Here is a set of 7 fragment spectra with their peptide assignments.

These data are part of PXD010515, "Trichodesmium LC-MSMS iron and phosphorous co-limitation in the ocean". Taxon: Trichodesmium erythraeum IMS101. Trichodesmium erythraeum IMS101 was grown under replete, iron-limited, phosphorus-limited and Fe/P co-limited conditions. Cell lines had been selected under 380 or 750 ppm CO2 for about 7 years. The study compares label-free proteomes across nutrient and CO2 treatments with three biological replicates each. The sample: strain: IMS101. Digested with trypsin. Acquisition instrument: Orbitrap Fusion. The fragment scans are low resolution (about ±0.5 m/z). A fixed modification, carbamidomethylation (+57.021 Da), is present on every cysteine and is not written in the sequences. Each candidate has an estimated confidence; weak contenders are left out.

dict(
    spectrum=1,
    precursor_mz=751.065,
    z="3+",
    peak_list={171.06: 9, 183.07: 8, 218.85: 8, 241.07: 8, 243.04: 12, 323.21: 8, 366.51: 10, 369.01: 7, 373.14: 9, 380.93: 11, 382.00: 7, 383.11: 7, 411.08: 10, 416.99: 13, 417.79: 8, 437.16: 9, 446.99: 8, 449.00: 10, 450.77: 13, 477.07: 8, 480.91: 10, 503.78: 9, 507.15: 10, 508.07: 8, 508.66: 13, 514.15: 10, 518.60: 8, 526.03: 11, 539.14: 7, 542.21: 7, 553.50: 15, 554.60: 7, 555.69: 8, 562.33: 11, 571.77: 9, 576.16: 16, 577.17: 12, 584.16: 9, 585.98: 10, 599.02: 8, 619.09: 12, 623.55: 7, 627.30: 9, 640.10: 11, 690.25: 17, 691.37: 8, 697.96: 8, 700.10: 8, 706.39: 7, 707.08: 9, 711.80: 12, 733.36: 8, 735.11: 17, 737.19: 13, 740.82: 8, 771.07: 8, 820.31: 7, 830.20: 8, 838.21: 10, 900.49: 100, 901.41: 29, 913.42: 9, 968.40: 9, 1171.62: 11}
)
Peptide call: CVEQGYTELSALPILLFAAR (90%)
Modifications: only the fixed ones
Bonds covered: 7 of 19
From protein: Cobalamin (Vitamin B12) biosynthesis CbiX protein (Tery_4741, Q10VM6)
Taxon: Trichodesmium erythraeum
Identified fragments: 690.25 is y6; 900.49 is y8; 450.77 is y8++; 1171.62 is y11; 737.19 is b6; 369.01 is b6++; 838.21 is b7; 584.16 is b10++; 968.40 is b17++; 820.31 is b7-H2O; 691.37 is y6 iso1; 901.41 is y8 iso1

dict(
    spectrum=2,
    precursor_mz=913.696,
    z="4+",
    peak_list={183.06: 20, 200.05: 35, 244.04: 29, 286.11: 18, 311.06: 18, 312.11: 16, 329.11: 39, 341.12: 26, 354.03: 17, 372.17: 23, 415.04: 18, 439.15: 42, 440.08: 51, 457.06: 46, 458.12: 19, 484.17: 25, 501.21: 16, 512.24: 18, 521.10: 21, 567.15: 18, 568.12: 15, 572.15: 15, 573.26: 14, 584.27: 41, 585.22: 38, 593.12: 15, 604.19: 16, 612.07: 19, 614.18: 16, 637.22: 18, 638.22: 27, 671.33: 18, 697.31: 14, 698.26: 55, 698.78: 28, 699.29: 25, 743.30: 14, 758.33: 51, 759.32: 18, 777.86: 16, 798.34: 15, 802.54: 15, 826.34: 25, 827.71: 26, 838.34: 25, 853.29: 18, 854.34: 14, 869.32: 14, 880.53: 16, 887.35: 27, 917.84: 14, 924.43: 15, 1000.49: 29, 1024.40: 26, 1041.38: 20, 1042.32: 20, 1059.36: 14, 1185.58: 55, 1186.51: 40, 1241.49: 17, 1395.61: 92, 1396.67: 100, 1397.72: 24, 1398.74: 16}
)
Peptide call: QEAQPTSESTISANLDQQEAQPIGQLESSPDKPK (90%)
Modifications: none
Bonds covered: 11 of 33
From protein: Sulfite reductase [ferredoxin] (Tery_3544, Q10YP3)
Taxon: Trichodesmium erythraeum
Identified fragments: 372.17 is y3; 584.27 is y5; 671.33 is y6; 758.33 is y7; 887.35 is y8; 1000.49 is y9; 1185.58 is y11; 1395.61 is y13; 698.26 is y13++; 329.11 is b3; 457.06 is b4; 1059.36 is b10; 311.06 is b3-H2O; 439.15 is b4-H2O; 440.08 is b4-NH3; 637.22 is b6-H2O; 638.22 is b6-NH3; 853.29 is b8-H2O; 1041.38 is b10-H2O; 1241.49 is b12-H2O; 244.04 is y2 or y4++; 798.34 is y22+++ or y15++; 458.12 is b4 iso1; 759.32 is y7 iso1; 1186.51 is y11 iso1; 1396.67 is y13 iso1

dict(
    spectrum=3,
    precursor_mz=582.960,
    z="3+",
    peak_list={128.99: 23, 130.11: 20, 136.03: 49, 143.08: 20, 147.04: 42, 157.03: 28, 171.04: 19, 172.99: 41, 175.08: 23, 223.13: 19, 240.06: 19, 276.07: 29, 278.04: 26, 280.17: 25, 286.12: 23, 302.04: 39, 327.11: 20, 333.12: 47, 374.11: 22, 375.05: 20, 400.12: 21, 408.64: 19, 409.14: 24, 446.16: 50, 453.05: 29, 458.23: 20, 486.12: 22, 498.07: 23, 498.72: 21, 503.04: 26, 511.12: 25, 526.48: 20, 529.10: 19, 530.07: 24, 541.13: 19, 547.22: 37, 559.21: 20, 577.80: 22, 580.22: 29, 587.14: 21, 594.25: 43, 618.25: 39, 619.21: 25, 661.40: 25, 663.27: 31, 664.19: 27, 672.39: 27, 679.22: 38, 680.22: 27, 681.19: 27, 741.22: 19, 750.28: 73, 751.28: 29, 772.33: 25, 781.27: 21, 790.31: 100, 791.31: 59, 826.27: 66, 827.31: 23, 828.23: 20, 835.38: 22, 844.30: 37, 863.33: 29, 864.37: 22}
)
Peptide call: SNAAHLSYLGDATLGEK (98%)
Modifications: none
Bonds covered: 10 of 16
From protein: Bifunctional protein GlmU (glmU, Q118R6)
Taxon: Trichodesmium erythraeum
Identified fragments: 147.04 is y1; 276.07 is y2; 333.12 is y3; 446.16 is y4; 547.22 is y5; 618.25 is y6; 790.31 is y8; 594.25 is b6; 681.19 is b7; 844.30 is b8; 128.99 is y1-H2O; 663.27 is b7-H2O; 498.72 is b10-H2O++; 136.03 is imm(Y); 791.31 is y8 iso1

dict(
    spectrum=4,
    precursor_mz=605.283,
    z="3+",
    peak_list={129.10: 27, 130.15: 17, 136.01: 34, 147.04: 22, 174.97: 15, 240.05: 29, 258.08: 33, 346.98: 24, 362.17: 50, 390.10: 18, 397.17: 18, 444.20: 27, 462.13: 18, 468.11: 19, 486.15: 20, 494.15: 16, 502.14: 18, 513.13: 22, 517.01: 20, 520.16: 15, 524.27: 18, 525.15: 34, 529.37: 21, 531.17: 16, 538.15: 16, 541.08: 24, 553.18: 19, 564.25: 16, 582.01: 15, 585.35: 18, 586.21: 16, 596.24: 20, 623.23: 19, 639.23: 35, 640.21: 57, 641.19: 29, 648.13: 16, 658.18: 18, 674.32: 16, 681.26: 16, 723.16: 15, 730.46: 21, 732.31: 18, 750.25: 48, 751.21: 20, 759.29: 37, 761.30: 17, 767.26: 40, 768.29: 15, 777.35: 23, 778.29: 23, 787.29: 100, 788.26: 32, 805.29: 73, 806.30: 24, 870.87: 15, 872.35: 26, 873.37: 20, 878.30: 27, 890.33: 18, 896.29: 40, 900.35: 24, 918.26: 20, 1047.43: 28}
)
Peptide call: EQERDFIEQNYSQK (99%)
Modifications: none
Bonds covered: 9 of 13
From protein: Uncharacterized protein (Tery_1512, Q115M7)
Taxon: Trichodesmium erythraeum
Identified fragments: 147.04 is y1; 362.17 is y3; 525.15 is y4; 639.23 is y5; 767.26 is y6; 896.29 is y7; 258.08 is b2; 658.18 is b5; 805.29 is b6; 1047.43 is b8; 524.27 is b8++; 750.25 is y6-NH3; 240.05 is b2-H2O; 640.21 is b5-H2O; 787.29 is b6-H2O; 900.35 is b7-H2O; 761.30 is b12-H2O++; 136.01 is imm(Y); 751.21 is y6-NH3 iso1; 768.29 is y6 iso1; 788.26 is b6-H2O iso1; 806.30 is b6 iso1

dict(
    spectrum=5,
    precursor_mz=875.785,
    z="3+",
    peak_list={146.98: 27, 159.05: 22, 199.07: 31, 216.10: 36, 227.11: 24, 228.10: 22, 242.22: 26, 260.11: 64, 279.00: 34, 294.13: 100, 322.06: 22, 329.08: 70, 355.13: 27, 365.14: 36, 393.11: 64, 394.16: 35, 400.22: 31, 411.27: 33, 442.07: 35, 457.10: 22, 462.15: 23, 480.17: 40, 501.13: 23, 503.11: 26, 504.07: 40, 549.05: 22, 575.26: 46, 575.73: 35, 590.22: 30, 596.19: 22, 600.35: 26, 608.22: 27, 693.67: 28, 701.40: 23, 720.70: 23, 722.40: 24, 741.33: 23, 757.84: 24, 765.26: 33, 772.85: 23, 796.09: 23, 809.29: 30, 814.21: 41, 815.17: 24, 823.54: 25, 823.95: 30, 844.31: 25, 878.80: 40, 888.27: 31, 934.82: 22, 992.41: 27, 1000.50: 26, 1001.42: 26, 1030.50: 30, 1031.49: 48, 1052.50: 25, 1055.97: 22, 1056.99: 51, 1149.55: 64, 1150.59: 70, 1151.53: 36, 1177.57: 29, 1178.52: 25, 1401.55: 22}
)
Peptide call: EPLASQLLEDTNHFTEEAVQILK (90%)
Modifications: none
Bonds covered: 10 of 22
From protein: Sulfite reductase [ferredoxin] (Tery_3544, Q10YP3)
Taxon: Trichodesmium erythraeum
Identified fragments: 146.98 is y1; 260.11 is y2; 501.13 is y4; 600.35 is y5; 1030.50 is y9; 1177.57 is y10; 765.26 is y13++; 1000.50 is y17++; 227.11 is b2; 411.27 is b4; 242.22 is y2-H2O; 322.06 is b3-H2O; 480.17 is b5-H2O; 608.22 is b6-H2O; 722.40 is b7-NH3; 590.22 is b11-H2O++; 199.07 is a2; 549.05 is y14+++ or b10++; 1178.52 is y10 iso1

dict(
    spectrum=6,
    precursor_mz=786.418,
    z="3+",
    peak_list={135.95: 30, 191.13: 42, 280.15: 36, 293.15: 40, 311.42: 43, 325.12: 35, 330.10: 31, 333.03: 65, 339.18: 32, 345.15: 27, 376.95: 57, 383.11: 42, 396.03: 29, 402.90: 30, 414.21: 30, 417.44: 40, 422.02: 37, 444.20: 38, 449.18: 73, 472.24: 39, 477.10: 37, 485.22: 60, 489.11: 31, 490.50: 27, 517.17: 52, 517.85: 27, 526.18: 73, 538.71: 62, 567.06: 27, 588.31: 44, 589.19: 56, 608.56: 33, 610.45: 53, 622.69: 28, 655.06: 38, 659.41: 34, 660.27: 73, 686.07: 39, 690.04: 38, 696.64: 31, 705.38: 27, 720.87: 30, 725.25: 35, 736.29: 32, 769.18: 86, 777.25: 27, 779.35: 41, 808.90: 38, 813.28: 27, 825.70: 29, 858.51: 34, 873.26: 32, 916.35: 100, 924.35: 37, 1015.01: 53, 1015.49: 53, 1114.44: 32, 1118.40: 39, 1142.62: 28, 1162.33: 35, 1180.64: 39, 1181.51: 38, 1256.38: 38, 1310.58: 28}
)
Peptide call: M(+15.99)DNVIGLEIIEVVEQAAIASAR (90%)
Modifications: oxidation on M1
Bonds covered: 8 of 21
From protein: D-fructose 1,6-bisphosphatase class 2/sedoheptulose 1,7-bisphosphatase (Tery_0948, Q117I5)
Taxon: Trichodesmium erythraeum
Identified fragments: 333.03 is y3; 517.17 is y5; 588.31 is y6; 659.41 is y7; 330.10 is y7++; 916.35 is y9; 1015.49 is y10; 376.95 is b3; 589.19 is b5; 622.69 is y12++ or b11++; 777.25 is b14-H2O++ or b14-NH3++; 1114.44 is b10 or y11

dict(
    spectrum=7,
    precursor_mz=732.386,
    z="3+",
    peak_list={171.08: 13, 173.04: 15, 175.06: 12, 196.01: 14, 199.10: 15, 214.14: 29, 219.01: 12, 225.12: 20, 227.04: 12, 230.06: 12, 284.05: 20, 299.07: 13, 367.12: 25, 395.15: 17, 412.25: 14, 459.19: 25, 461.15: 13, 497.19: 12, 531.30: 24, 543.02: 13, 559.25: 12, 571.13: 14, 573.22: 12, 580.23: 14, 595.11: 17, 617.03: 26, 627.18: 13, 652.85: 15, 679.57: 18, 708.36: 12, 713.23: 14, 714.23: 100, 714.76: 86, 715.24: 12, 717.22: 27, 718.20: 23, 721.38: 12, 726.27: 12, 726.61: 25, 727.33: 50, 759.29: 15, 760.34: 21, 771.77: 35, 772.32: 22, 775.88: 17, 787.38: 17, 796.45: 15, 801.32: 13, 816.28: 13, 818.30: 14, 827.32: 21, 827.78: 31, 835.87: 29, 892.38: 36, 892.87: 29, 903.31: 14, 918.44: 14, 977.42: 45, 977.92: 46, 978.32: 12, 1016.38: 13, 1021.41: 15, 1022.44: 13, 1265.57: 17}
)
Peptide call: QIGLIQDGPEVTIEAGDQRR (90%)
Modifications: none
Bonds covered: 9 of 19
From protein: Anion-transporting ATPase (Tery_0875, Q117P6)
Taxon: Trichodesmium erythraeum
Identified fragments: 175.06 is y1; 459.19 is y3; 573.22 is y10++; 714.23 is y13++; 771.77 is y14++; 835.87 is y15++; 892.38 is y16++; 977.92 is y18++; 299.07 is b3; 412.25 is b4; 225.12 is b2-NH3; 395.15 is b4-NH3; 214.14 is a2; 726.61 is parent-H2O+++